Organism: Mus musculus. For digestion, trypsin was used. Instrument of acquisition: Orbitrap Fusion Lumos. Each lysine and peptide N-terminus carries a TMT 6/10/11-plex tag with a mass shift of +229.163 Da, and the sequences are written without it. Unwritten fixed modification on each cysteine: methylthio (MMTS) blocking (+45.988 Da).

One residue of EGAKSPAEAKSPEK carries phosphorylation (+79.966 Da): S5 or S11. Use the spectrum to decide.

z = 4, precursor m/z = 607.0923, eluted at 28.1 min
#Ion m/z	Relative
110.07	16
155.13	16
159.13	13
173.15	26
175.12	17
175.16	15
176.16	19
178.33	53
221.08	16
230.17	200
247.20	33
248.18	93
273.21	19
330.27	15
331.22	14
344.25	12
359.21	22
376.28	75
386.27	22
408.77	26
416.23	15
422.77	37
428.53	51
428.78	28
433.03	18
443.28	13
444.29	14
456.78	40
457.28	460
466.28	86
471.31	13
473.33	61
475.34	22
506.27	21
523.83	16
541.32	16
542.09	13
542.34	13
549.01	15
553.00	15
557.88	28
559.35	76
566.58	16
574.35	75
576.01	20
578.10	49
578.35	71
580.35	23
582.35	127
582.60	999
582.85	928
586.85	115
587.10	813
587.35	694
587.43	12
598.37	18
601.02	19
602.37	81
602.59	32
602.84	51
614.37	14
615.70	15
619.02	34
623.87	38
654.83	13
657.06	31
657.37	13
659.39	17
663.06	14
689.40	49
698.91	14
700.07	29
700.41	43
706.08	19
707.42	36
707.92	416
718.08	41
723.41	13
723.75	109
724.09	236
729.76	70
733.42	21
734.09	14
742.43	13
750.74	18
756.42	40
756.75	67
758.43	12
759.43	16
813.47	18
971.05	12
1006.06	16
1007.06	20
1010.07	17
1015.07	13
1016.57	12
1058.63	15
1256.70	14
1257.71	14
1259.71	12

On the basis of y6 2+ at 559.35, y4 at 689.40 and y9 2+ at 707.92, the site that fits is S5, not S11. S5 carries the modification: EGAKS[Phospho]PAEAKSPEK.

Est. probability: 99%
What each peak is: intact tag at 230.17, a1 at 331.22, b1 at 359.21, y1 at 376.28, b2 at 416.23, b4 2+ at 422.77, b5-H3PO4 2+ at 457.28, b5 2+ at 506.27, y5 2+ at 523.83, b7-H3PO4 2+ at 541.32, y6 2+ at 559.35, precursor-H3PO4 4+ at 582.60, precursor-H3PO4 4+ isotope at 582.85, y3 at 602.37, precursor-H2O 4+ at 602.59, precursor-NH3 4+ at 602.84, y7 2+ at 623.87, b8 2+ at 654.83, y8 2+ at 659.39, y4 at 689.40, y9-H2O 2+ at 698.91, y9 2+ at 707.92, y10-H3PO4 2+ at 742.43, int(PAEAKS) at 813.47